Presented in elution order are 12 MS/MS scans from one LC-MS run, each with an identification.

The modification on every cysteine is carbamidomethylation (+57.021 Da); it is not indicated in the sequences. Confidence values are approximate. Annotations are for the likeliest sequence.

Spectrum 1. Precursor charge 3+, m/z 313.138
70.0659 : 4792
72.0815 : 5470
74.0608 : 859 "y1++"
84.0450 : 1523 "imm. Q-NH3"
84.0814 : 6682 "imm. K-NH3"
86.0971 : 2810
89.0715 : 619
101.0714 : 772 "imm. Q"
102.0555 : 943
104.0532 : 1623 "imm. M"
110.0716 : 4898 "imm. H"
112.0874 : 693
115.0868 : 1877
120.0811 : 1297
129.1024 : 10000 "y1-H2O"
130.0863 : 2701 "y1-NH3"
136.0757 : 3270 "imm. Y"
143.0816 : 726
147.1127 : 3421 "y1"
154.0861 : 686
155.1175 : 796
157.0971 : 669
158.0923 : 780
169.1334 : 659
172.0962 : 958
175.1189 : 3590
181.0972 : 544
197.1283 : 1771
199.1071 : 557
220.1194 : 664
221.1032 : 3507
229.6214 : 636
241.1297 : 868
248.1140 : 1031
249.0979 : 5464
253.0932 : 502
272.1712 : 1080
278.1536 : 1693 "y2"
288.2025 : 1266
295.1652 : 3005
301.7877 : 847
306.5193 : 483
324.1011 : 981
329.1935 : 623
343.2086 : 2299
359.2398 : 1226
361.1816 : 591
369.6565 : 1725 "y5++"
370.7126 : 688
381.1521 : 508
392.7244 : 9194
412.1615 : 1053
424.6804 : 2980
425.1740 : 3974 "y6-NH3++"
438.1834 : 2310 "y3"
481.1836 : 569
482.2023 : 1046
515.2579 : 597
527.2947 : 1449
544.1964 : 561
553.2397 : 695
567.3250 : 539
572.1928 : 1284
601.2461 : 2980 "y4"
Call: AQHYCMK (firm)

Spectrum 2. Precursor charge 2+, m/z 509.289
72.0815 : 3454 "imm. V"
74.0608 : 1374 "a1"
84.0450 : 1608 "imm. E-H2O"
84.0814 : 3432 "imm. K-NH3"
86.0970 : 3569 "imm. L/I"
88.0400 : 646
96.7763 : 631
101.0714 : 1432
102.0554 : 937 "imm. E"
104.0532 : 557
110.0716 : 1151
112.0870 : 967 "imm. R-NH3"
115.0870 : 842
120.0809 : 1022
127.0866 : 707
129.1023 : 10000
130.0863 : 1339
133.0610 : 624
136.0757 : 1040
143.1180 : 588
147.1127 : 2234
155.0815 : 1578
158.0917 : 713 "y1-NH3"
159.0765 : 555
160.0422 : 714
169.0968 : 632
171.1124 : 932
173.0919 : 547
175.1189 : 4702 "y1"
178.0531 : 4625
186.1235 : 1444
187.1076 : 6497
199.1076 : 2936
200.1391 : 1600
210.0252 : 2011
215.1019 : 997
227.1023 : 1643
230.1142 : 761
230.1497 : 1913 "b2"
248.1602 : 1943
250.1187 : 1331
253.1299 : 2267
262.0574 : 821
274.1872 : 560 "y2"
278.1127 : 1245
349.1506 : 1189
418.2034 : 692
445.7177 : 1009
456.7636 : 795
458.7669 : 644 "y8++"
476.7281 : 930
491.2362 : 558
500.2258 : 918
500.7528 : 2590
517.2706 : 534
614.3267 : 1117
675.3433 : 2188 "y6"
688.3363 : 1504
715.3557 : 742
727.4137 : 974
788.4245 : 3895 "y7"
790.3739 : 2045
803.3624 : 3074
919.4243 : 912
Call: TKLGNTEVR (firm)

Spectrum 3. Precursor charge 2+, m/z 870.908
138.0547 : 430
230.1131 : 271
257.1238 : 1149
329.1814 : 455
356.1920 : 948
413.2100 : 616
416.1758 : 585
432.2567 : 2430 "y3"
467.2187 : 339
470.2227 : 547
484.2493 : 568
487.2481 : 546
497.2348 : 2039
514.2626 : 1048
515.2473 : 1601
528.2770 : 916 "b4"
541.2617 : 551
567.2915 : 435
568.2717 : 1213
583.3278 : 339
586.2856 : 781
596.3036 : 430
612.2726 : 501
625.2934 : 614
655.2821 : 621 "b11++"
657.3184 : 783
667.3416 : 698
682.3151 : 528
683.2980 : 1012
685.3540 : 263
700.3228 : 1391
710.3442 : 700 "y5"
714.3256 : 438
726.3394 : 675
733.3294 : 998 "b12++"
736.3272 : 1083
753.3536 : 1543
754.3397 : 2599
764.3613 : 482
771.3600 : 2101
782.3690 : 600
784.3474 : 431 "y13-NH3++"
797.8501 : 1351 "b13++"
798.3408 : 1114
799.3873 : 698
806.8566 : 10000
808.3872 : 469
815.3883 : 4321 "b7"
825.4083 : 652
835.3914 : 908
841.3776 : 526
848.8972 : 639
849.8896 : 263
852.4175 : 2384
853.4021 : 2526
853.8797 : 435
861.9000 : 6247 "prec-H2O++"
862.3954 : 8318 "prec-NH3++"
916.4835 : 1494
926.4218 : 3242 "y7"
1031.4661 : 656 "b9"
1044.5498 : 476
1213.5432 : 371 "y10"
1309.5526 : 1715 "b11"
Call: RELEATDSEYDREK (good)

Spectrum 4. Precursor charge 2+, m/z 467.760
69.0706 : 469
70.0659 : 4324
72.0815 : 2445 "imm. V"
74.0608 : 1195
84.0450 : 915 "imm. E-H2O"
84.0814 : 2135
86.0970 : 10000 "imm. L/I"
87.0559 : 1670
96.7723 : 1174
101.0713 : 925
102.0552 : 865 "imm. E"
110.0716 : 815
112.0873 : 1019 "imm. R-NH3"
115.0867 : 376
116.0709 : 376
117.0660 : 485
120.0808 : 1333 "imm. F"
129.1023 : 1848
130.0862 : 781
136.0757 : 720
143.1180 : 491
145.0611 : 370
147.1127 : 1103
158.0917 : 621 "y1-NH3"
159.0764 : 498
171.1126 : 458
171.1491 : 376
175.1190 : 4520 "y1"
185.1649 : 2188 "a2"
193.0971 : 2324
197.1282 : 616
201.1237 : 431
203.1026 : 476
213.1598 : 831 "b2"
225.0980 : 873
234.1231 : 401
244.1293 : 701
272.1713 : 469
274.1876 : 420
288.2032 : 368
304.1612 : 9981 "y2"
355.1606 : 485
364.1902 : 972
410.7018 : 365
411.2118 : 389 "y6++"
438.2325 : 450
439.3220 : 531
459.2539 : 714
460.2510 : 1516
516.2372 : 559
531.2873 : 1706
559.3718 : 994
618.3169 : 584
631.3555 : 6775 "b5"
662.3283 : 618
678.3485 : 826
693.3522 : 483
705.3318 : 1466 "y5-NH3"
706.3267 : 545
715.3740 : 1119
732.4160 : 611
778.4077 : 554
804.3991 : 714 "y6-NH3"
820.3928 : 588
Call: IVFRDER (good)

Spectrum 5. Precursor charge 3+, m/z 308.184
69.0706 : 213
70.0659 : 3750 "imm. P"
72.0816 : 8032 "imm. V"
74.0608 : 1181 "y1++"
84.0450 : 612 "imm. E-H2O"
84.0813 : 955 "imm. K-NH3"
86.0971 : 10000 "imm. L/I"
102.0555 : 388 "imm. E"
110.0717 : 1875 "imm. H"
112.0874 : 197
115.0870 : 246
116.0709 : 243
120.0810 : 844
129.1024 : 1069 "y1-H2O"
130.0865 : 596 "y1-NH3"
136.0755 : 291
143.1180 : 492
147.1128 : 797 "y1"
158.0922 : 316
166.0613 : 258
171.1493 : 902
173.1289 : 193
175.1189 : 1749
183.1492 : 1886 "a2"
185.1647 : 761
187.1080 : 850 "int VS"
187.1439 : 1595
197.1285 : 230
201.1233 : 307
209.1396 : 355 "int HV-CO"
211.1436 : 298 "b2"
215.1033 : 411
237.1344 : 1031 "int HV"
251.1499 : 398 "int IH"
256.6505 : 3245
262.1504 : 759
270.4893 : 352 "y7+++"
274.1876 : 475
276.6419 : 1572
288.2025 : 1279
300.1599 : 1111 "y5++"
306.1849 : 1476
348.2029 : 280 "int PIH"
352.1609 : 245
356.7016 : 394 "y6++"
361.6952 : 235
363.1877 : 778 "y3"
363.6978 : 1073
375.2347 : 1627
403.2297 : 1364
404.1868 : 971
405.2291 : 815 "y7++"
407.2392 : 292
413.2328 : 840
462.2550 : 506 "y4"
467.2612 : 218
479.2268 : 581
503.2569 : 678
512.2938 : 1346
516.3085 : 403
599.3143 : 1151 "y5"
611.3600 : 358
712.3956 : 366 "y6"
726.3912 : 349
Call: LPIHVSEK (firm)
Probable co-eluting peptide: VVDVHISR, 3+, precursor 308.85. Ions: y1 175.1189, y2 262.1504, y3 375.2347, y4 512.2938, y5 611.3600, y6 726.3912

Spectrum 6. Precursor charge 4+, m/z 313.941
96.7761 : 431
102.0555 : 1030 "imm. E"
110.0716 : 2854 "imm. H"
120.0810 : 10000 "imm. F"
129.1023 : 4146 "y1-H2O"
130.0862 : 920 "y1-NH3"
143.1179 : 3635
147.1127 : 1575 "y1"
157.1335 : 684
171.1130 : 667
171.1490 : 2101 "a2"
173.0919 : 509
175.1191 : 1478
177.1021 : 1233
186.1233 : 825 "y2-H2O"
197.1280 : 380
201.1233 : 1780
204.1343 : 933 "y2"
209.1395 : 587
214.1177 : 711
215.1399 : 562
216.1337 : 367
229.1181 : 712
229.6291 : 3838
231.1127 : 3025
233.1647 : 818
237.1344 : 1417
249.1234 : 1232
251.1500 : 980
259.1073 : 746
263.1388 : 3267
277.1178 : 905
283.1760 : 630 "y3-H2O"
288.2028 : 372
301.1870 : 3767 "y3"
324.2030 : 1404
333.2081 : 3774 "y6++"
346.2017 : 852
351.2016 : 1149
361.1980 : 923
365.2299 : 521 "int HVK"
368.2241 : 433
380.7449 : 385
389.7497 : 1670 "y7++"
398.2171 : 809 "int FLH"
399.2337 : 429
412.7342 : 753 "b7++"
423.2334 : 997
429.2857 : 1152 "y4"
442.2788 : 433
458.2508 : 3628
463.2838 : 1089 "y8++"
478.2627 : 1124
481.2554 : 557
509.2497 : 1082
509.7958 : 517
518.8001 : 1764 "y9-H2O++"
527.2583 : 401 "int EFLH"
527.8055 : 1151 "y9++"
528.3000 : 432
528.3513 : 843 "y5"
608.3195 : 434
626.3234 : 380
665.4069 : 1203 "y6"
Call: VVEFLHVKPGK (firm)

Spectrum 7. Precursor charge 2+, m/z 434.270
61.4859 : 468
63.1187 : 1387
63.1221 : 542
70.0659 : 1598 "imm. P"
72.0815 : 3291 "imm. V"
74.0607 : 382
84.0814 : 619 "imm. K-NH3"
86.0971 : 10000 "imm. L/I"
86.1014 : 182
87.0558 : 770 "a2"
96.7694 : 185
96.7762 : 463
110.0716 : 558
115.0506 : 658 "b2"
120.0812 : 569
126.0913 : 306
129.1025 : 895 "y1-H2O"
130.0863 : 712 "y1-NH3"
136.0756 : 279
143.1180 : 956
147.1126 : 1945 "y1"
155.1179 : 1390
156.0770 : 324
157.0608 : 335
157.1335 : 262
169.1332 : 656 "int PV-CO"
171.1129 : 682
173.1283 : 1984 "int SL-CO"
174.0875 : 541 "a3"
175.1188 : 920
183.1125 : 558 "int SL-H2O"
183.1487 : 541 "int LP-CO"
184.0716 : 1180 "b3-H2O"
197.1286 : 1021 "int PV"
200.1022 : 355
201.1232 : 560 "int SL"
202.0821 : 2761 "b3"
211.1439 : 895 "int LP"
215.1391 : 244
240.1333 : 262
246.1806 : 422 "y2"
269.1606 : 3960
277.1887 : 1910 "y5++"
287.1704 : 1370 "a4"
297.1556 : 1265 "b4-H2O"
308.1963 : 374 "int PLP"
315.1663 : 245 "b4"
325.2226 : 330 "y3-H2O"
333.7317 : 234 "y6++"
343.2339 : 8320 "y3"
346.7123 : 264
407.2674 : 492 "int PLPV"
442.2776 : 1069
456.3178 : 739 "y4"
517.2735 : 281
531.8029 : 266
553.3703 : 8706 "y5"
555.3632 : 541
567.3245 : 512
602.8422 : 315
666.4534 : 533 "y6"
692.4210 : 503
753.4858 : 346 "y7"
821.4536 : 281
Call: GGSLPLPVK (firm)

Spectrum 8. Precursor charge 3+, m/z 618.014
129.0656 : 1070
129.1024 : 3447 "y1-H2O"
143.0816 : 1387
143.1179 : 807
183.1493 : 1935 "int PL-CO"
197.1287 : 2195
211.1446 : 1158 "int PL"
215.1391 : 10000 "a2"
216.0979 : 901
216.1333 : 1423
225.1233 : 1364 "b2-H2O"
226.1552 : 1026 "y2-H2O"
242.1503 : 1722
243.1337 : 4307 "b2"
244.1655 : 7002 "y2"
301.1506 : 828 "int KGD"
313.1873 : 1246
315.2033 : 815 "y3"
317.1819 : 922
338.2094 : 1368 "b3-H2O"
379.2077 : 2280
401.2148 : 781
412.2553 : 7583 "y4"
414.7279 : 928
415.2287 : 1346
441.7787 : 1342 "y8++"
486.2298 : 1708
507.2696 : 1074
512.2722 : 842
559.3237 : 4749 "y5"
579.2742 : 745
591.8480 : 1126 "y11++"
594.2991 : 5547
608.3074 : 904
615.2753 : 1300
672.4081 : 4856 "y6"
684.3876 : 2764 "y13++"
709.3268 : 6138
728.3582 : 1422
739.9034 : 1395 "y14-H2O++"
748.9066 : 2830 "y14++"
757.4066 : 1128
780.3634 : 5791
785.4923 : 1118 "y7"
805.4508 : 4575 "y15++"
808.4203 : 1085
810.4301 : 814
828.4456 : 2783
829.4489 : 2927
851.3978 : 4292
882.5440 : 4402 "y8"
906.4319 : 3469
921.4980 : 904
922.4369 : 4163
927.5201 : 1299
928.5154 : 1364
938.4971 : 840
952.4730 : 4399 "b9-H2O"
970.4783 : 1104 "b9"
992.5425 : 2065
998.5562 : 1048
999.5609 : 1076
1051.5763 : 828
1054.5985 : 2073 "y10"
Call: EILEGQKGDPLLFPAPK (firm)

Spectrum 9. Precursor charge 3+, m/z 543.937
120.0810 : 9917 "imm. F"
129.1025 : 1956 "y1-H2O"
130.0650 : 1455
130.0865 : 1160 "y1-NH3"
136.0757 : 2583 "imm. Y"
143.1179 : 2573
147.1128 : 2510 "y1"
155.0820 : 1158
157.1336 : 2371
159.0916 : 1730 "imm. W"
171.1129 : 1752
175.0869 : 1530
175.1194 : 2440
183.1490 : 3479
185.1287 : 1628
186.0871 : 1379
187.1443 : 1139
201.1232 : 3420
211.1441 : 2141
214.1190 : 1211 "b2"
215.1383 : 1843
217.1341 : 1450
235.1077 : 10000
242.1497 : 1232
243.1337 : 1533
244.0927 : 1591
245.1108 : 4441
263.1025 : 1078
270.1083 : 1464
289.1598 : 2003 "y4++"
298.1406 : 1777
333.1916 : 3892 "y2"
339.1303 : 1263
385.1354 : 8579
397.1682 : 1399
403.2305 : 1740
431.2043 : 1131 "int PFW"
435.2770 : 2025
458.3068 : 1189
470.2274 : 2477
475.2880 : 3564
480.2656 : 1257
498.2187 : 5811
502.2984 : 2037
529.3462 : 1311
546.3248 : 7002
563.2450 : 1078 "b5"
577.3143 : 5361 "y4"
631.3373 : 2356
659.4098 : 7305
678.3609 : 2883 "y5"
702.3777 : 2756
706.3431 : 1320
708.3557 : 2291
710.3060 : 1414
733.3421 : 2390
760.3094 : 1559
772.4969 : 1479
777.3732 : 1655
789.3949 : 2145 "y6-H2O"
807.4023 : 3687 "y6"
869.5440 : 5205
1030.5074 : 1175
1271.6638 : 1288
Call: VNEYGFIETPFWK (firm)

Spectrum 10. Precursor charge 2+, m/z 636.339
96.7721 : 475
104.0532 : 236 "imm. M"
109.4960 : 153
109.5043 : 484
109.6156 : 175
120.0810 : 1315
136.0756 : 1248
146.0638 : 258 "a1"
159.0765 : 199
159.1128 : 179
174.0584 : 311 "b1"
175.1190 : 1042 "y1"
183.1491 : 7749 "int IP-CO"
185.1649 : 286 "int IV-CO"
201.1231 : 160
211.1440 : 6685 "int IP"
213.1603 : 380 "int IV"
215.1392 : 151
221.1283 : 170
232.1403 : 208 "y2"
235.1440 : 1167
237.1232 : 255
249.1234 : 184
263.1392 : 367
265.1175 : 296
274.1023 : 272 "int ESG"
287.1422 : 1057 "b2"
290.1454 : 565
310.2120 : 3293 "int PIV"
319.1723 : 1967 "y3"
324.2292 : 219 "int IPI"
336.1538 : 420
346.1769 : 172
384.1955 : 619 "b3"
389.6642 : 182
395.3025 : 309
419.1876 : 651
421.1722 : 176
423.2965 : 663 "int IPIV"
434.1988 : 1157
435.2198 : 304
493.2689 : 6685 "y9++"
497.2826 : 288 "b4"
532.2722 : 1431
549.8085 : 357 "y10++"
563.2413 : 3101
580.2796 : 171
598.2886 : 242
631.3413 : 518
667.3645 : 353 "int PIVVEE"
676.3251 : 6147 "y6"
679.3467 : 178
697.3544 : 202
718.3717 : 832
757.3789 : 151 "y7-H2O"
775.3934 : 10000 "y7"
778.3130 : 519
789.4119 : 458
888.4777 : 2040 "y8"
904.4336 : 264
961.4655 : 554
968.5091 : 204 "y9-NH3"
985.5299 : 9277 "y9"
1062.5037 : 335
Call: [Acetyl]-MIPIVVEESGR (firm)

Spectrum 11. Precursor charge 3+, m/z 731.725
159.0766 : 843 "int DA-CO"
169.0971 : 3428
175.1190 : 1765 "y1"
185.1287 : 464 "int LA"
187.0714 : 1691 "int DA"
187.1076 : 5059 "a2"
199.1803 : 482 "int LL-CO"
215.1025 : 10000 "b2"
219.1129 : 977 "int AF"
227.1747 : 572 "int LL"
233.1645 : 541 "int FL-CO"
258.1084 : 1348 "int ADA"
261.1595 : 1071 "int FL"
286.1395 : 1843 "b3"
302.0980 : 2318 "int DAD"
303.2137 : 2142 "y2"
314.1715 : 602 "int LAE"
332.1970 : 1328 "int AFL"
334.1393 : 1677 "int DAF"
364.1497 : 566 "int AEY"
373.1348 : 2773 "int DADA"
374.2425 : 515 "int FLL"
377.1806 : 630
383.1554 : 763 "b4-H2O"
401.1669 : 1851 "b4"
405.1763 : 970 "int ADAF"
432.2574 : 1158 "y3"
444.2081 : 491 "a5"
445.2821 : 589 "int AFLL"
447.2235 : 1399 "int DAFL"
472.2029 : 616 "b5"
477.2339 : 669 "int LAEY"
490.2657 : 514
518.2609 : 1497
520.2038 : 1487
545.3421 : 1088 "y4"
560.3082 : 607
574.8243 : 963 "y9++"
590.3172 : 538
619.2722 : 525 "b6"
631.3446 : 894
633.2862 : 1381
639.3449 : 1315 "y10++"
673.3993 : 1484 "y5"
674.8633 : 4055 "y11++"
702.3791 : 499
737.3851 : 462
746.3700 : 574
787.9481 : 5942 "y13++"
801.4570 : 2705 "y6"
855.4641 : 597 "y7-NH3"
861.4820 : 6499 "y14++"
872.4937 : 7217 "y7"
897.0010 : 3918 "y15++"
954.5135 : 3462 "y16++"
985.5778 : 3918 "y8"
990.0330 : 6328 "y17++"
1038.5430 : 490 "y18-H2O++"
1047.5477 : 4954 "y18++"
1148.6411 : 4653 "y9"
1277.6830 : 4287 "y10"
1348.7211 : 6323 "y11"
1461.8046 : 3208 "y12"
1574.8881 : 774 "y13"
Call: VDADAFLLAEYIAQQLEKR (firm)

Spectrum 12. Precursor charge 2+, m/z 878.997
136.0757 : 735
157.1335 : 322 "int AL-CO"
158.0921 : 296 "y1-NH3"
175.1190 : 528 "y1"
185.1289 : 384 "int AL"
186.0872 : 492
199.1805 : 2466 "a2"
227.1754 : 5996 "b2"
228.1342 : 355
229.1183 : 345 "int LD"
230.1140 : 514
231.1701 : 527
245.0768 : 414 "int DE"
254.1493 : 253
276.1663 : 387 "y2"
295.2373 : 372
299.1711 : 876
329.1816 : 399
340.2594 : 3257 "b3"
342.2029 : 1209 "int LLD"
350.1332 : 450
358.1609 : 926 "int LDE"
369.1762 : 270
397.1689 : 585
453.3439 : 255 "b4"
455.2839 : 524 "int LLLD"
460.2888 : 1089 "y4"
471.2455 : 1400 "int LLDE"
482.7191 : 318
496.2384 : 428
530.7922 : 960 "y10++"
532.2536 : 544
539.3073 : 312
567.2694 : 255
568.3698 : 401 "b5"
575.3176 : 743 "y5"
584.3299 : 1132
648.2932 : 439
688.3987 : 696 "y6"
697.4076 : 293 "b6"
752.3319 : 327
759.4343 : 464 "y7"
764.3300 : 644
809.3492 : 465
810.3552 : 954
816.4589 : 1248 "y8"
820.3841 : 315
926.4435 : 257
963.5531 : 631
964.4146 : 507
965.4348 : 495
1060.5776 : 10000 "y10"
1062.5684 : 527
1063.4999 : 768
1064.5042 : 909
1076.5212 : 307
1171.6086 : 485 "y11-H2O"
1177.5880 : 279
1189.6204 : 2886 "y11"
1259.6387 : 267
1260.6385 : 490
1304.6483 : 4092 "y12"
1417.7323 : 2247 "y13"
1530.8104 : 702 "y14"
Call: LLLLDEPFGALDALTR (firm)

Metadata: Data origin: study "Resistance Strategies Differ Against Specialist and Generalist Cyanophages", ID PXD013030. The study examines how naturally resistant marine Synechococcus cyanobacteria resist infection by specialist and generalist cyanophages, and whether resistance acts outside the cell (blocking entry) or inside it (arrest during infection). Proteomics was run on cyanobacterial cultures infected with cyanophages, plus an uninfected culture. Recorded for this sample: organism: Synechococcus; treatment: cyanophage infection. The protease used was trypsin. Run on Q Exactive, fragmented with HCD.